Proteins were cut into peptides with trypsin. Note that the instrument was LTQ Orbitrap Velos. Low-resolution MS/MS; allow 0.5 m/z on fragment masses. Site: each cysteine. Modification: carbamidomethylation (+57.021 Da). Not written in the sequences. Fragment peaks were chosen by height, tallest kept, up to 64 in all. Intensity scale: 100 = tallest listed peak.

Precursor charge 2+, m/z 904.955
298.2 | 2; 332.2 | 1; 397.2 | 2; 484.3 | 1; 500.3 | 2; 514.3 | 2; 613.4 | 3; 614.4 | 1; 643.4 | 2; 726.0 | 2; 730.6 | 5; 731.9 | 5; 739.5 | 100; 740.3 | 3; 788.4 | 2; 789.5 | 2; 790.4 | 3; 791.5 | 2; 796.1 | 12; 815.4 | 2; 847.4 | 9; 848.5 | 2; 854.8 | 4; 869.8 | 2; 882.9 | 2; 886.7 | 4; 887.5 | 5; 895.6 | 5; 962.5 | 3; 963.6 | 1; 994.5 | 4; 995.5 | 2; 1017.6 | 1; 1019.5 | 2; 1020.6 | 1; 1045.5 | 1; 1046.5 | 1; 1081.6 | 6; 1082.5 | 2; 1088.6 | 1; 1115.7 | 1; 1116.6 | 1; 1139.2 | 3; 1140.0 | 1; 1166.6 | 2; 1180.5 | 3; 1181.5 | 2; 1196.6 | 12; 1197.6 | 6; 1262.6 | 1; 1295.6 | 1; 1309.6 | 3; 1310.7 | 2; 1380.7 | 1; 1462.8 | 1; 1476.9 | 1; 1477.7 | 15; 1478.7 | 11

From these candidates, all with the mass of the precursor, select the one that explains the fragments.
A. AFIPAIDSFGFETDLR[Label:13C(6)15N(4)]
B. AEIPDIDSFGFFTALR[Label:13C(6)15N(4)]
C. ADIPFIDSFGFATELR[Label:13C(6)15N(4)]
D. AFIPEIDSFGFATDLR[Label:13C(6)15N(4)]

A; AFIPAIDSFGFETDLR[Label:13C(6)15N(4)]. Matched b and y ions: 22 for A, 4 for B, 3 for C and 11 for D.

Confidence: almost certain
Fragment assignments:
  298.2 y2
  514.3 y4
  613.4 b6
  614.4 b6 isotope
  643.4 y5
  730.6 y13-H2O++
  739.5 y13++
  790.4 y6
  791.5 y6 isotope
  796.1 y14++
  815.4 b8
  847.4 y7
  848.5 y7 isotope
  962.5 b9
  963.6 b9 isotope
  994.5 y8
  995.5 y8 isotope
  1019.5 b10
  1020.6 b10 isotope
  1081.6 y9
  1082.5 y9 isotope
  1166.6 b11
  1196.6 y10
  1197.6 y10 isotope
  1295.6 b12
  1309.6 y11
  1310.7 y11 isotope
  1477.7 y13
  1478.7 y13 isotope